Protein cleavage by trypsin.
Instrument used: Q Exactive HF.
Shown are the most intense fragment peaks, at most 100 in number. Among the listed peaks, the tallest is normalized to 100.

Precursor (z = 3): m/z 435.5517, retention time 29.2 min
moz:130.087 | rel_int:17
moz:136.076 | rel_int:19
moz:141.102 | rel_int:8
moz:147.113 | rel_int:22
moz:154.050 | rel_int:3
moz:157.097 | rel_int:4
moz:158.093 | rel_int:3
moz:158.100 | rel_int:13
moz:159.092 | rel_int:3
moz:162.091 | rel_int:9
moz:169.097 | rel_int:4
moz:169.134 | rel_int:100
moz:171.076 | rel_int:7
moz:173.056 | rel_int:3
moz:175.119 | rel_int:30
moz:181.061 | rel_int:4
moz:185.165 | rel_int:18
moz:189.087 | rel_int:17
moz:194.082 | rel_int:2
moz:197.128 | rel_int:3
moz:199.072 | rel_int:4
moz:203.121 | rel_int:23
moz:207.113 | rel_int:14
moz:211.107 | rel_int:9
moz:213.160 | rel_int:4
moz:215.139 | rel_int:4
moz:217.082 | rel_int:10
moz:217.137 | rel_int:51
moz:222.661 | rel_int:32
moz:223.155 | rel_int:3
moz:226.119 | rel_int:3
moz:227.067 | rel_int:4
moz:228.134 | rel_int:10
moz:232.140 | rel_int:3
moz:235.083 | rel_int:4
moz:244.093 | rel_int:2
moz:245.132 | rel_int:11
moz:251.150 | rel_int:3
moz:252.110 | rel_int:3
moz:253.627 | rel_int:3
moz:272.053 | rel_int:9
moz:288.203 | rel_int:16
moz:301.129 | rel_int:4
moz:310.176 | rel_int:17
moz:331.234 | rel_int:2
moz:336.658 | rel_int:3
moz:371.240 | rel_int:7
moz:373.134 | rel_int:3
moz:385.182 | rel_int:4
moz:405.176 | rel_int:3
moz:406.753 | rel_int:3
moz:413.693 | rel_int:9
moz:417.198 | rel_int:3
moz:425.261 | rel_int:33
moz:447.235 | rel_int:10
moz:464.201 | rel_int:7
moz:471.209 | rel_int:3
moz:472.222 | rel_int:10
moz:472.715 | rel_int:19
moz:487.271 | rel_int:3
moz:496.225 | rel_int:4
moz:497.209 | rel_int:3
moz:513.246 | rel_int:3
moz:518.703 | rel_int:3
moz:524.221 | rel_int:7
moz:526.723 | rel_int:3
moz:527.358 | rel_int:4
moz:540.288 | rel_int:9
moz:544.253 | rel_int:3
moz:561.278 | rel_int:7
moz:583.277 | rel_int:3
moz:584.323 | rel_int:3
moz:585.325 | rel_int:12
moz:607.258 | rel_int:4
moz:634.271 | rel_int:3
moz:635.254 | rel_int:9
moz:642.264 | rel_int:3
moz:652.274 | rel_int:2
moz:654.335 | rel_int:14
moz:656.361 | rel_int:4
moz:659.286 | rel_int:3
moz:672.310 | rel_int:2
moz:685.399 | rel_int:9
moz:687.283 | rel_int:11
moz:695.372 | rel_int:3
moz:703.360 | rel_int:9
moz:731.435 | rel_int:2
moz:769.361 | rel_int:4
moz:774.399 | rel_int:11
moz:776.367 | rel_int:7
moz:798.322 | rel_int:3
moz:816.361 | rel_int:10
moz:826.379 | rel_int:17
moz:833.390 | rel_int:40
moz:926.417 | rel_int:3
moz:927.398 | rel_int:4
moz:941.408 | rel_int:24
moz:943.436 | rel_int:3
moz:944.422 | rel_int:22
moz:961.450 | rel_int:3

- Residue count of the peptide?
  The peptide is 11 residues long.

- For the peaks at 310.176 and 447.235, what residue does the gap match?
  The gap amounts to 137.059; the matching residue is histidine (H) at residue mass 137.059.

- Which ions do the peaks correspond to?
  130.087 = y1-17, 136.076 = immonium Y, 147.113 = y1, 217.137 = a2, 245.132 = b2, 310.176 = y2, 336.658 = y5-17^2+, 417.198 = y7^2+, 447.235 = y3, 472.222 = y8-18^2+, 472.715 = y8-17^2+, 544.253 = y4-17, 561.278 = y4, 672.310 = y5-17, 776.367 = y6, 816.361 = y7-17, 833.390 = y7, 943.436 = y8-18, 944.422 = y8-17, 961.450 = y8

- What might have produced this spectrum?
  LMVQGSQNHYK
Conf.: almost certain, 99%